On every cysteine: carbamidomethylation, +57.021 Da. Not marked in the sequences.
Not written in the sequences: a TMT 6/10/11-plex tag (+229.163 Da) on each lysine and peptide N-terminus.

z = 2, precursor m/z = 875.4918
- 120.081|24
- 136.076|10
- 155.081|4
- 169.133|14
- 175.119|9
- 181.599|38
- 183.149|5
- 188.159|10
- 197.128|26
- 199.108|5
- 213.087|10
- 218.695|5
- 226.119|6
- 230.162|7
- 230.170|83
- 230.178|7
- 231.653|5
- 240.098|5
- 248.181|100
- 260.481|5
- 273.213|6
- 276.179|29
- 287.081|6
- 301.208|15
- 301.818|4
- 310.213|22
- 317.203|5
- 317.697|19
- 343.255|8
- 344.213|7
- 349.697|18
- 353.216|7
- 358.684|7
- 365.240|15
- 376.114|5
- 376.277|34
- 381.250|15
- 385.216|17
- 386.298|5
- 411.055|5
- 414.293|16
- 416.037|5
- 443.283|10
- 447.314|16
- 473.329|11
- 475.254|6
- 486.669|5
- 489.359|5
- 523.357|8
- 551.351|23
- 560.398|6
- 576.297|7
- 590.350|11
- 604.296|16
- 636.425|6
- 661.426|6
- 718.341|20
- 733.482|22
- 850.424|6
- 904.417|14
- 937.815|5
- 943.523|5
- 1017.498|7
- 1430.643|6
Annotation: [(376.277, "y(1) +K"), (489.359, "y(2) +L"), (636.425, "y(3) +F"), (733.482, "y(4) +P"), (344.213, "b(1) +N"), (475.254, "b(2) +M"), (604.296, "b(3) +E"), (718.341, "b(4) +N"), (904.417, "b(5) +W"), (1017.498, "b(6) +I"), (576.297, "a(3)"), (120.081, "imm(F)"), (230.170, "whole tag")]
Best candidate: NMENWIPFLK (confidence 99%)
Mods: only the fixed ones
Elemental formula: C77[13C]8H130N16[15N]2O19S
Theoretical neutral mass: 1748.9689 Da
Precursor mass error: +0.1 ppm
Share of listed intensity explained: 29%
Cleavages seen: 9 of 9
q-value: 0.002
Source protein: Bifunctional epoxide hydrolase 2 (Ephx2, P80299)
Protein positions: 505-514
Protein's organism: Rattus norvegicus
Measured neutral mass: 1748.969 Da

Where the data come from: The sample was taken from Rattus norvegicus. Sample conditions: material: whole brain. The peptides come from proteins digested with trypsin. Fragmentation by HCD; spectra measured on Orbitrap Fusion.